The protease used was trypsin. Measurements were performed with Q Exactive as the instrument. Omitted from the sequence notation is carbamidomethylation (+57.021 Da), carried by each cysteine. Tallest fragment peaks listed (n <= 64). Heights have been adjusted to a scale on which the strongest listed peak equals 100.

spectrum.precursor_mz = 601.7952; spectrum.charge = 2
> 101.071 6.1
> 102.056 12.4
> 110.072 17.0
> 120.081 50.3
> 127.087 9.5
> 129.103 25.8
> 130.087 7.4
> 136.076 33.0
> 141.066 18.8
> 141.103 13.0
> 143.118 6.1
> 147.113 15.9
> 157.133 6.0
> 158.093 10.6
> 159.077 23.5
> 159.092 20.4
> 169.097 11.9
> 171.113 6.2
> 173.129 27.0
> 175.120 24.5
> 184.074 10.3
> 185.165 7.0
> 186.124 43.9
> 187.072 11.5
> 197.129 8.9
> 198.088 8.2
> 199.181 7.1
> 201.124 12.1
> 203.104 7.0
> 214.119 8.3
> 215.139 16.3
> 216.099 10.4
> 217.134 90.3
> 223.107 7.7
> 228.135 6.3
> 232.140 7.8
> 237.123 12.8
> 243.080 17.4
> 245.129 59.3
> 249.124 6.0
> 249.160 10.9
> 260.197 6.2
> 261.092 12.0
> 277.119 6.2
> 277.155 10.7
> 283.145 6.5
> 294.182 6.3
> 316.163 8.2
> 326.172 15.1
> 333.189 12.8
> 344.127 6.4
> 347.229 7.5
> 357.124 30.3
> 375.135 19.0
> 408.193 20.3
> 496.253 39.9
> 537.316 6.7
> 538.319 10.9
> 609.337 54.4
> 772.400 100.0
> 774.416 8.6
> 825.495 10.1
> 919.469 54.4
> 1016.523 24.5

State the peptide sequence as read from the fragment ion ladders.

For precursor m/z 601.7952 and charge 2+: neutral mass 1201.576 Da.

Stepping through the y ions from the C-terminus, beginning from water plus a proton (19.018):
y1 175.120: +156.102 = R
y2 232.140: +57.020 = G
y3 333.189: +101.049 = T
y4 496.253: +163.064 = Y
y5 609.337: +113.084 = L/I
y6 772.400: +163.063 = Y
y7 919.469: +147.069 = F
y8 1016.523: +97.054 = P
The last y ion falls 186.06 short of MH+, which corresponds to possibly W, or A + D, or E + G (order not shown)

Partial sequence: [186.06 Da]PFYLYTGR. L stands for leucine or isoleucine, which have the same mass.

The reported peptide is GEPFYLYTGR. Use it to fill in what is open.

GE weighs 186.064, for the gap of 186.06.
Its calculated mass is 1201.577 Da, and the precursor gives 1201.576.

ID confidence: 0.99
Fragment matches: Imm-E at 102.056 | Imm-F at 120.081 | Imm-Y at 136.076 | y1-NH3+ at 158.093 | a2+ at 159.077 | y1+ at 175.120 | b2+ at 187.072 | y2+ at 232.140 | y3-NH3+ at 316.163 | y3+ at 333.189 | internal PFY at 408.193 | y4+ at 496.253 | y5+ at 609.337 | y6+ at 772.400 | y7+ at 919.469 | y8+ at 1016.523